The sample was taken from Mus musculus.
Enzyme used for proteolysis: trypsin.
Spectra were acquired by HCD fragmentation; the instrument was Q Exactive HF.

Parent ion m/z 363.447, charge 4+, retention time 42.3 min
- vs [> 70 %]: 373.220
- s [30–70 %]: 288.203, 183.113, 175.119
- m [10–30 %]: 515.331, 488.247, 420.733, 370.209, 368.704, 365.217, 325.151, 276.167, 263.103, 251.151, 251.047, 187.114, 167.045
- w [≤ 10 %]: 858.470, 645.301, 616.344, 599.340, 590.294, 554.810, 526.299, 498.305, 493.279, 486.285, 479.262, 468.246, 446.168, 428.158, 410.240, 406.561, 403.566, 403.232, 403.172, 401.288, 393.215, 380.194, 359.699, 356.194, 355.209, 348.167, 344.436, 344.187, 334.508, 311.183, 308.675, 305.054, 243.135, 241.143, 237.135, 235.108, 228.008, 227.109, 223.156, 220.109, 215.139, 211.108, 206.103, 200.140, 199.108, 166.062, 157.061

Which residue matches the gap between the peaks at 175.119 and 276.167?
Observed 101.048, residue mass 101.048, matched to threonine (T).

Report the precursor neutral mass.
1449.759 Da, i.e. (m/z − 1.00728) × 4.

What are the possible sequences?
NEVHLEIKDPTR (very strong)

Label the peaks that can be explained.
175.119  y1
276.167  y2
373.220  y3
187.114  y3++
488.247  y4
616.344  y5
308.675  y5++
365.217  y6++
858.470  y7
486.285  y8++
554.810  y9++
370.209  y9+++
403.232  y10+++
355.209  y3-H2O
356.194  y3-NH3
420.733  y7-H2O++
325.151  b3-H2O
199.108  int. PT
215.139  int. LE-CO
223.156  int. HL-CO
237.135  int. VH
243.135  int. LE
251.151  int. HL
380.194  int. HLE
479.262  int. EVHL
493.279  int. HLEI
403.566  y10+++ iso1

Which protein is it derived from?
Neuronal cell adhesion molecule (Nrcam, Q810U4), residues 530 to 541.

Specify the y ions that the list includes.
y1, y2, y3, y4, y5, y6, y7, y8, y9 and y10.

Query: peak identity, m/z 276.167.
Peak at m/z 276.167, assigned y2: the last 2 residues (TR), charge 1+.